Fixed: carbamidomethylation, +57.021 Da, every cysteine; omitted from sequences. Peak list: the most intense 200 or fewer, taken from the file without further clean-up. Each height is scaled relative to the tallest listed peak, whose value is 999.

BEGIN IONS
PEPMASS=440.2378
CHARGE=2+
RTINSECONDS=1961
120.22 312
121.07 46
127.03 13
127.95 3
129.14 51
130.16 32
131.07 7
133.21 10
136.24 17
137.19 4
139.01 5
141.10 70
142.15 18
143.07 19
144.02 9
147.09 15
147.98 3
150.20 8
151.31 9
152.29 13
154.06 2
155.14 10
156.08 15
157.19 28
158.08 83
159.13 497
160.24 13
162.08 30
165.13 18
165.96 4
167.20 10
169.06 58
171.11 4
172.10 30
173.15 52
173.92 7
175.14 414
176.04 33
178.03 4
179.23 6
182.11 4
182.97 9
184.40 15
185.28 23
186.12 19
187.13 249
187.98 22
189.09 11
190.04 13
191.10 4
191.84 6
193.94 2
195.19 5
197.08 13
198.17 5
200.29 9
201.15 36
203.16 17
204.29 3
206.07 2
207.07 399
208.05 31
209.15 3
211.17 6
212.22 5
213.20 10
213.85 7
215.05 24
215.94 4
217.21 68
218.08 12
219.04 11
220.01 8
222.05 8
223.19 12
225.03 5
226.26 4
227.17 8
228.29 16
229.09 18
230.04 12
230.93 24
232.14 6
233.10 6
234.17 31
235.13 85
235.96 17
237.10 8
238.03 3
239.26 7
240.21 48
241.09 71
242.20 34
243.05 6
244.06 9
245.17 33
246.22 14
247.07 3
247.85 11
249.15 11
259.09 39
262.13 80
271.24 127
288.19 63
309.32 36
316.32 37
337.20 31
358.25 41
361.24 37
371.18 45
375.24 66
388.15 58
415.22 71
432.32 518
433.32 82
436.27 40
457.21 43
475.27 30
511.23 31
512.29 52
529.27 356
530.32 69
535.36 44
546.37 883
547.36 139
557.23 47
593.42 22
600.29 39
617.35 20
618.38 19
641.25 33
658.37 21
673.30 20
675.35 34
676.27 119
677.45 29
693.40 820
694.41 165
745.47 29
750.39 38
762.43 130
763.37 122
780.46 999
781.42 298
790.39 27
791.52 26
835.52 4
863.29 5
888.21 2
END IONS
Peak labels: y7 at 780.46 | y5 at 546.37 | y6 at 693.40 | y4 at 432.32 | a2 at 159.13 | y1 at 175.14 | y5-NH3 at 529.27 | imm F at 120.22 | y7 isotope at 781.42 | b2 at 187.13 | y6 isotope at 694.41 | y5 isotope at 547.36 | y7-H2O at 762.43 | y2-NH3 at 271.24 | y1-NH3 at 158.08 | y4 isotope at 433.32 | y4-NH3 at 415.22 | y5-NH3 isotope at 530.32 | y3 at 375.24 | y2 at 288.19 | b2-H2O at 169.06 | y3-NH3 at 358.25 | y6-H2O at 675.35 | y1-H2O at 157.19
Candidate sequences:
#1 VSFNGSIR (prob. 0.99)
PTMs: none
Elemental formula: C38H62N12O12
Share of listed intensity explained: 67%
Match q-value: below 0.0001
Species: Mycolicibacterium smegmatis

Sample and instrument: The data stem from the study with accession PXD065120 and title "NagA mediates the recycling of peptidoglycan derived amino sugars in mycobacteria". The sample was obtained from Mycolicibacterium smegmatis. Sample conditions: material: whole cells; medium: Middlebrook 7H9; time: mid-exponential phase (OD600 0.8); genotype: wild type. Digestion was done with trypsin. The instrument used was Orbitrap Fusion. Low-resolution MS/MS; allow 0.5 m/z on fragment masses.